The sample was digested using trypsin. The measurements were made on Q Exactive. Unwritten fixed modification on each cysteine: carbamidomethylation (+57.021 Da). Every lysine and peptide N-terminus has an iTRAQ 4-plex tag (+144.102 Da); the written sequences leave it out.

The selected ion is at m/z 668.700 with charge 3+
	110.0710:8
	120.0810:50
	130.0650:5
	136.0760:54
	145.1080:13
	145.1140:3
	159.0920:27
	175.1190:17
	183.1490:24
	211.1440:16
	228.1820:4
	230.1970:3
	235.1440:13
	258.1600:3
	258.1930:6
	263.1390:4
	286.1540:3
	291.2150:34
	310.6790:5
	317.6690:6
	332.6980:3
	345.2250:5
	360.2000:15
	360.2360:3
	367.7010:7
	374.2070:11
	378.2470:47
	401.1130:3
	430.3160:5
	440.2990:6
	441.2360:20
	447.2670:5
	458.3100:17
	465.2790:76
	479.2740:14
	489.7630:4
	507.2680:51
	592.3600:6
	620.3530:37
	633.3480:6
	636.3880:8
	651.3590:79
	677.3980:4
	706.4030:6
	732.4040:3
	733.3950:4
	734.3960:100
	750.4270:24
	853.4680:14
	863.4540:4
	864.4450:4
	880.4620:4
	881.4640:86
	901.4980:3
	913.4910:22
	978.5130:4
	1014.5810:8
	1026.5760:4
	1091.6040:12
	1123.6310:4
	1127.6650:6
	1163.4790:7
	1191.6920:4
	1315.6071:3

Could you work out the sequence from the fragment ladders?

The precursor's neutral mass is 2003.078 Da, given m/z 668.700 and charge 3+.

y series, read from the C-terminus, beginning at water plus a proton (19.018):
y1 291.2150: +272.1972 = K(+144.10)
y2 378.2470: +87.0320 = S
y3 465.2790: +87.0320 = S
y4 651.3590: +186.0800 = W
y5 750.4270: +99.0680 = V
y6 913.4910: +163.0640 = Y
y7 1026.5760: +113.0850 = L/I
y8 1123.6310: +97.0550 = P
Last y -> MH+ (whole peptide): 880.45 = a gap that this step does not resolve

Reading from the N-terminal end, the b series starts at a proton (1.007):
b2 360.2000: +359.1927 = a gap that may be N + T, or Q + S, after taking off the terminal +144.10 (this step gives no order)
b3 507.2680: +147.0680 = F
b4 620.3530: +113.0850 = L/I
b5 734.3960: +114.0430 = N
b6 881.4640: +147.0680 = F
b7 978.5130: +97.0490 = P
b8 1091.6040: +113.0910 = L/I

Partial sequence: [gap 359.1927]FLNFPLYVWSSK. L stands for leucine or isoleucine, which have the same mass.

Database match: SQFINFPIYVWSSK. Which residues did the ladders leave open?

359.1927 Da is (+144.10)-SQ, whose residues add up to 359.193.
Its calculated mass is 2003.076 Da, and the precursor gives 2003.078.

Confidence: very strong, 99%
Peaks accounted for: F immonium 120.0810, Y immonium 136.0760, tag ion 145.1080, W immonium 159.0920, int(PI-CO) 183.1490, int(PI) 211.1440, int(YV-CO) 235.1440, int(VW-CO) 258.1600, int(YV) 263.1390, int(VW) 286.1540, y1 291.2150, y4-NH3++ 317.6690, b2 360.2000, y2-H2O 360.2360, int(PIY) 374.2070, y2 378.2470, y3-H2O 447.2670, y3 465.2790, a3 479.2740, b3 507.2680, a4 592.3600, b4 620.3530, y4-H2O 633.3480, y4 651.3590, a5 706.4030, y5-NH3 733.3950, b5 734.3960, y5 750.4270, a6 853.4680, b6-H2O 863.4540, b6-NH3 864.4450, b6 881.4640, y6 913.4910, b7 978.5130, y7 1026.5760, b8 1091.6040, y8 1123.6310